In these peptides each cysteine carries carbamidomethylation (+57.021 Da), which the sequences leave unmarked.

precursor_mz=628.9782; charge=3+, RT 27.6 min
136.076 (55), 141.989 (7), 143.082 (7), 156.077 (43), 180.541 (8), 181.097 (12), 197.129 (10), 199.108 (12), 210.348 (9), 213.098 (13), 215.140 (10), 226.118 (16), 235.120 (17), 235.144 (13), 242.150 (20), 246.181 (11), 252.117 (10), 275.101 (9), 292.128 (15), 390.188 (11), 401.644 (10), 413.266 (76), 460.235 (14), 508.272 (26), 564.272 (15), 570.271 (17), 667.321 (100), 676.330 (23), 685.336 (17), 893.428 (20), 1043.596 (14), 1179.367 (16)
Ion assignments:
mz,ion
156.077,y1
213.098,y2
570.271,y5
667.321,y6
676.330,y12²⁺
143.082,b2
242.150,b3
226.118,int. QP
235.120,int. PH
292.128,int. YQ
136.076,imm. Y
Possible identities:
1. AAVYQPQPHPQPPPYGH selected as M+1, likely, 75%
2. AAVYQPQPHPQ[Deamidated]PPPYGH, long shot, 10%
Species: Homo sapiens

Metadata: Taxonomy: Homo sapiens. The method of fragmentation was HCD.